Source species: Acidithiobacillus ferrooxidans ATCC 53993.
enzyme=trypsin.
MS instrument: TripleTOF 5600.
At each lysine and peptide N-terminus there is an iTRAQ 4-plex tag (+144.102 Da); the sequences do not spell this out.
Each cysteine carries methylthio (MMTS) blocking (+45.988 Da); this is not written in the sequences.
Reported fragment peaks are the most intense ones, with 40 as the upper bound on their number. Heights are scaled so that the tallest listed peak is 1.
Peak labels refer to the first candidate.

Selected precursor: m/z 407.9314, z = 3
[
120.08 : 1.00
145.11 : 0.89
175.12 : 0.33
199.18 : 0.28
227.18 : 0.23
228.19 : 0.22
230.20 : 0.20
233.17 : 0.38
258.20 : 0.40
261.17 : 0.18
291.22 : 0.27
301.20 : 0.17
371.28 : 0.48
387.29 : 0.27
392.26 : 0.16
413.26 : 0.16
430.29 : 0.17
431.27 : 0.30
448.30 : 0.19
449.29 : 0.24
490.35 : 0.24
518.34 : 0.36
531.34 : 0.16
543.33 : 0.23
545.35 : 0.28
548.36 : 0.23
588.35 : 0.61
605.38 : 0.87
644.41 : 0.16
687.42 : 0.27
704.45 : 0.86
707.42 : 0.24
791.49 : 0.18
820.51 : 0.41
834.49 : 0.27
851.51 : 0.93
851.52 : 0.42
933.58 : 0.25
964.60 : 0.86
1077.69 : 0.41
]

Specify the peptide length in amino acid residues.
Peptide length = 8 residues.

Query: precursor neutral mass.
1220.772 Da, which is the difference m/z − 1.00728 multiplied by 3.

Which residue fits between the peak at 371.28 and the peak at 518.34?
A difference of 147.06 is observed; it matches phenylalanine (F), residue mass 147.07.

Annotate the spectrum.
120.08,imm. F
175.12,y1
230.20,a1
258.20,b1
371.28,b2
430.29,y2-NH3
431.27,GTK internal
490.35,a3
518.34,b3
531.34,y3-NH3
548.36,y3
588.35,y4-NH3
605.38,y4
687.42,y5-NH3
704.45,y5
834.49,y6-NH3
851.52,y6
964.60,y7

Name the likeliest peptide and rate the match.
ILFVGTKR
Assignment confidence: 0.99